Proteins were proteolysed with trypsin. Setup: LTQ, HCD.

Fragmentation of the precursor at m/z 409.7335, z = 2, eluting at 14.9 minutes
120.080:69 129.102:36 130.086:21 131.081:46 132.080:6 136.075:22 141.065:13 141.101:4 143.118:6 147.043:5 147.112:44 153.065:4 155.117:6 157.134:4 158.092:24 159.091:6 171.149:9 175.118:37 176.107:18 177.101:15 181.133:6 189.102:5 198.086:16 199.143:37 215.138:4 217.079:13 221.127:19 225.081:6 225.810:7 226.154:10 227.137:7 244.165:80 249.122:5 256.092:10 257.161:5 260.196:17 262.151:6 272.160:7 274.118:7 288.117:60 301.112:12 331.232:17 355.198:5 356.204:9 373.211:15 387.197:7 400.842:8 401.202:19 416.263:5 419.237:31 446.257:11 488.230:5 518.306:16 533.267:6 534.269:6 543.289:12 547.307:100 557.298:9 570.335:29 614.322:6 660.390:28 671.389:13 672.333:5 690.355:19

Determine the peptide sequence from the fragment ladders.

Precursor record: m/z 409.7335 | charge 2+ | neutral mass 817.452 Da.

y series (read from the C-terminus; start 19.018, water plus a proton):
y1 147.112: +128.094 = K
y2 260.196: +113.084 = L/I
y3 331.232: +71.036 = A
y4 446.257: +115.025 = D
y5 547.307: +101.050 = T
y6 660.390: +113.083 = L/I
From the last y ion to the whole peptide (MH+): 158.07 = T with the terminal +57.02

b ions, from the N-terminus, starting at a proton (1.007):
b? 272.160: +271.153 = a stretch of undetermined residues
b? 373.211: +101.051 = T
b? 488.230: +115.019 = D
The whole peptide (MH+ - H2O) lies 312.22 above the last b ion, matching perhaps R + R

The peptide in the match is [Carbamidomethyl]-TLTDAIK, at 817.455 Da by calculation. The steps do not tell L from I, so the letters chosen there are not shown by the ladders.

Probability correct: 85%
Identified fragments:
147.112,y1
260.196,y2
331.232,y3
446.257,y4
547.307,y5
660.390,y6
272.160,b2
373.211,b3
488.230,b4
129.102,y1-H2O
130.086,y1-NH3
355.198,b3-H2O
131.081,a1
244.165,a2
288.117,TDA internal
401.202,LTDA internal